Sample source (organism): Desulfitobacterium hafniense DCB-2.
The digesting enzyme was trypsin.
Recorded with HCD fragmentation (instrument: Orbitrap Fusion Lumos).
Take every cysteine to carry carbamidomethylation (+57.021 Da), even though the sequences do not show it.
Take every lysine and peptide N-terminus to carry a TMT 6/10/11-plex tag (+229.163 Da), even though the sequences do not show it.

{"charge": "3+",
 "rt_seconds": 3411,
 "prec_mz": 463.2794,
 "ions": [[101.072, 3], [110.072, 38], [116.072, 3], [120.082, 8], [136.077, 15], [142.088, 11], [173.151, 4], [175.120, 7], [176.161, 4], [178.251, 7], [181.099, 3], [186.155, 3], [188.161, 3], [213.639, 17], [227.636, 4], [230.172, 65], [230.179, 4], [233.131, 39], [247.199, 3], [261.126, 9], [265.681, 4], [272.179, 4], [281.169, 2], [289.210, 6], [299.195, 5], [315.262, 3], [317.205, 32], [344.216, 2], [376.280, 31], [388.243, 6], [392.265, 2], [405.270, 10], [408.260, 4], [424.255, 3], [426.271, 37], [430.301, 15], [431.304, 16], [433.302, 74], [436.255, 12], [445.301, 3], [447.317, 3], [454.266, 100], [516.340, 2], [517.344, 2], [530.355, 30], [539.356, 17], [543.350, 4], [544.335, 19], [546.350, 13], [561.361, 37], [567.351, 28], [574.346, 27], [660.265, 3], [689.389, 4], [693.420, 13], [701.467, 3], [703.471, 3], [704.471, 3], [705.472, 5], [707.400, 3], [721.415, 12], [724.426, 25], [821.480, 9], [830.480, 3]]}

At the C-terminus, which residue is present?
Lysine, written K.

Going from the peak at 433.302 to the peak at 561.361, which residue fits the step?
That is a gap of 128.059, so it matches glutamine (Q) (residue mass 128.059).

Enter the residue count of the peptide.
Length: 8 residues.

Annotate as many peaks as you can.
{"376.28": "y1 +K", "433.30": "y2 +G", "561.36": "y3 +Q", "724.43": "y4 +Y", "821.48": "y5 +P", "317.21": "b1 +S", "454.27": "b2 +H", "227.64": "b2^2+", "567.35": "b3 +I", "543.35": "y3-H2O", "544.34": "y3-NH3", "707.40": "y4-NH3", "436.26": "b2-H2O", "289.21": "a1", "426.27": "a2", "539.36": "a3", "233.13": "int(PY-CO)", "261.13": "int(PY)", "101.07": "Q immonium", "110.07": "H immonium", "136.08": "Y immonium", "230.17": "intact tag"}

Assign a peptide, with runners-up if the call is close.
  SHIPYQGK, 99%